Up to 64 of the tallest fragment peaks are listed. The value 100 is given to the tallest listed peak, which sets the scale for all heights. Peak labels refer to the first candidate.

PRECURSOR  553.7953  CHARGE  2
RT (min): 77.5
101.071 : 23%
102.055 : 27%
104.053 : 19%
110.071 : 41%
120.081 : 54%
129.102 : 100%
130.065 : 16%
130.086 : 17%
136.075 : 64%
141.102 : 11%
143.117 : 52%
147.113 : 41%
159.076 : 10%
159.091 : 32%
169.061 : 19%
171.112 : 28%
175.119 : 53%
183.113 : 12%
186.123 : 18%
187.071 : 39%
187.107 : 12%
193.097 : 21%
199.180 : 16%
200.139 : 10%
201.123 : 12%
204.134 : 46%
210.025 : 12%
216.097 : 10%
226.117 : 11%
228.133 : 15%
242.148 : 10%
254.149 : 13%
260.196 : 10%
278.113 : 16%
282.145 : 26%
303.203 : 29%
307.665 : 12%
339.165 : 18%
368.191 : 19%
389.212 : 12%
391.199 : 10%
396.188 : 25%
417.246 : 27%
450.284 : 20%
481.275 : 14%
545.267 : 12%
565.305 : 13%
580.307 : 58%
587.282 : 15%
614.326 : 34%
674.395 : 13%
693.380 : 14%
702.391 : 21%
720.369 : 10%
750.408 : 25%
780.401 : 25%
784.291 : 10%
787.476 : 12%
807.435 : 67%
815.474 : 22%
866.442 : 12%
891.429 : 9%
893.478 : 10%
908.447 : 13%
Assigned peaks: 129.102 y_1-H2O; 807.435 y_8; 136.075 imm Y; 580.307 y_5; 204.134 y_2; 147.113 y_1; 187.071 b_2; 303.203 y_3; 102.055 a_1; 417.246 y_4; 282.145 b_3-H2O; 750.408 y_7; 396.188 b_5-H2O; 169.061 b_2-H2O; 339.165 b_4-H2O; 186.123 y_2-H2O; 130.086 y_1-NH3; 228.133 internal-GLG; 187.107 y_2-NH3; 159.076 a_2; 391.199 internal-IYN
Best match: EGLGGIYNVGK (prob. 99%)
Chemical formula: C49H79N13O16; Precursor error: -0.7 ppm; Matched intensity: 46%; Cleavages seen: 8 of 10; Protein match: Cytosol aminopeptidase domain-containing protein (DPMN_170265, A0A9D4DXI0); Measured neutral mass: 1105.576 Da

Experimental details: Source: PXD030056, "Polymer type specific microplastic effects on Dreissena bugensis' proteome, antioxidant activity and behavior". The material is from Dreissena rostriformis bugensis. The sample: material: digestive gland. Digestion of the proteins employed trypsin. Note that the instrument was Q Exactive HF-X.